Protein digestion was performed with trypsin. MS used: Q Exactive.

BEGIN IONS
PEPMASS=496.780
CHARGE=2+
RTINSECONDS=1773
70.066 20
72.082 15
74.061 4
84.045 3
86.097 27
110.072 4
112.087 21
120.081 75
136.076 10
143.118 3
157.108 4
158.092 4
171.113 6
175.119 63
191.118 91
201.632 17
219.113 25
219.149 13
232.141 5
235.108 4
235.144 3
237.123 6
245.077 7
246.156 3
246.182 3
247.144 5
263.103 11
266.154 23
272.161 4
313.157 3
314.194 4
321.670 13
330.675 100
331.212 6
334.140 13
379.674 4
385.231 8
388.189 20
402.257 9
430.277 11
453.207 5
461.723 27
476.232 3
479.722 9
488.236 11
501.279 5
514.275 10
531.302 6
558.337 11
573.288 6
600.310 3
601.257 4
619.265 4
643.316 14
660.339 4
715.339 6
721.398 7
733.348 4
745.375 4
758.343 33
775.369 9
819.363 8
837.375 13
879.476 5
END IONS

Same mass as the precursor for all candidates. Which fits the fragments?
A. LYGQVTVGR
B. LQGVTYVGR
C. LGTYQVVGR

Answer: C (LGTYQVVGR). Looking at matched b and y ions, we get 4 for A, 4 for B and 9 for C.

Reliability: 99%
Fragment annotation: y1 +R 175.119, y2 +G 232.141, y3 +V 331.212, y4 +V 430.277, y5 +Q 558.337, y6 +Y 721.398, y8 +GT 879.476, b2 +LG 171.113, b3 +T 272.161, y1-H2O 157.108, y1-NH3 158.092, a2 143.118, immonium V 72.082, immonium T 74.061, immonium Q-NH3 84.045, immonium L/I 86.097, immonium R-NH3 112.087, immonium Y 136.076